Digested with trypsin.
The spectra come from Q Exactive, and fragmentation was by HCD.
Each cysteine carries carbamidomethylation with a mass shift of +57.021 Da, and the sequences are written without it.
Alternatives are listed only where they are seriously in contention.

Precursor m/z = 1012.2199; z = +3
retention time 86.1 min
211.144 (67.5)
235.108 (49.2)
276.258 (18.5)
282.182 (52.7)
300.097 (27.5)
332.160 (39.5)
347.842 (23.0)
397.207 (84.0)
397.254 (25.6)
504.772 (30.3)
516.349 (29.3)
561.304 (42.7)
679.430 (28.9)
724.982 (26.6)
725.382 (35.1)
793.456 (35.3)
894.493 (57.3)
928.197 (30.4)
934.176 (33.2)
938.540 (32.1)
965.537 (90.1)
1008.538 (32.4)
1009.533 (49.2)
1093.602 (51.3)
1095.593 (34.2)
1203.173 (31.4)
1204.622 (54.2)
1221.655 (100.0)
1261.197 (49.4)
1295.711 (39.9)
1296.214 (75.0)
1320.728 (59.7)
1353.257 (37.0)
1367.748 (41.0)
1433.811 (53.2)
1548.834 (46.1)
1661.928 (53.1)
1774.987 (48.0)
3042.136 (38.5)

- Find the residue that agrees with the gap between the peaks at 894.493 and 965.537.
  The gap is 71.044, which matches alanine (A), residue mass 71.037.

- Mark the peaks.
  y(4) (516.349); y(6) +NY (793.456); y(7) +T (894.493); y(8) +A (965.537); y(9) +Q (1093.602); y(10) +Q (1221.655); y(11) +V (1320.728); y(12) +L (1433.811); y(13) +D (1548.834); y(14) +L (1661.928); y(15) +I (1774.987); y(16)++ +T (938.540); y(23)++ (1295.711); b(2) +AY (235.108); b(3) +P (332.160); y(10)-NH3 (1204.622); PL internal (211.144); PLA internal (282.182); PLAD internal (397.207); y(23)++ isotope (1296.214)

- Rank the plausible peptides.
  * AYPLADSQLSITILDLVQQATNYKQLK 0.99

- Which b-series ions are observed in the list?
  b2 and b3.

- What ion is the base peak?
  Peak m/z 1221.655 -> y(10): the last 10 residues (QQATNYKQLK), charge 1+.

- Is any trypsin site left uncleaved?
  The missed-cleavage count is 1, with no cut after K24.

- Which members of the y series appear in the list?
  y4, y6, y7, y8, y9, y10, y11, y12, y13, y14, y15, y16 and y23.